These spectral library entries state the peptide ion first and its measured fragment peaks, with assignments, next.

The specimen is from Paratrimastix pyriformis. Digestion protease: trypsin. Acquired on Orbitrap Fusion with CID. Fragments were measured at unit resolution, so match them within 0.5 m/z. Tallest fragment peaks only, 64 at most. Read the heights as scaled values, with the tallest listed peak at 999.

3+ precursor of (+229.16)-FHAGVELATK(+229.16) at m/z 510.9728
175.16 39
230.15 51
321.89 84 b4^2
355.29 29
357.26 81
371.21 80 b5^2
376.35 277 y1
377.24 47
421.82 31
433.07 40
435.15 40
435.79 574 b6^2
437.07 35
460.07 61
460.91 41
462.01 28
466.82 174
473.11 29
473.98 37 y7^2
475.35 57
476.14 45
477.36 499 y2
478.38 132 y2+i
479.24 90
483.22 78
488.84 44
489.87 87
492.42 999 b7^2
494.31 43
498.93 74
500.36 52
502.09 260
503.44 60
504.40 44
505.01 659 parent-H2O^3
506.04 87
527.89 600 b8^2
529.27 29
530.49 91 y3-H2O
543.93 28
548.36 277 y3
549.32 39 y3+i
569.44 114
576.29 64
578.12 286 y9^2
579.40 49
588.32 39
605.30 29
616.17 42
622.63 33
643.41 27
644.31 69
645.38 41
656.37 33
661.51 112 y4
662.57 27 y4+i
709.37 72
729.46 35
733.41 49
741.47 35 b5
790.55 45 y5
863.37 33
864.46 46
866.63 44
Probability: 99%